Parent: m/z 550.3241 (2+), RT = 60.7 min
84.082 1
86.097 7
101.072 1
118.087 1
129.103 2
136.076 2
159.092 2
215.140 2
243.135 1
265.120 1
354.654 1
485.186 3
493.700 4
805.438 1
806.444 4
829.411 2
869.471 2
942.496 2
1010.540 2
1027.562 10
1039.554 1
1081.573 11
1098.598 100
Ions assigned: Imm-L/I (86.097), a2 (215.140), b7 (869.471), b2 (243.135), y1 (118.087), Imm-K-17 (84.082), Imm-Q (101.072)
Matches:
  LEQELKQIV: very likely
Mods: none | Molecular formula: C49H86N12O16 | Error: +4.7 ppm | Share of listed intensity explained: 10% | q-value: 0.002 | From protein: Exocyst complex component 4 (EXOC4, Q96A65) | Protein positions: 303-311 | Observed mass: 1098.634 Da

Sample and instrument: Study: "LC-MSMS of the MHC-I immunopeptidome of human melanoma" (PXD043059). The specimen is from Homo sapiens. Recorded for this sample: extract: MHC class I immunoprecipitated peptides. The workflow contained no protease digestion step. Instrument | orbitrap.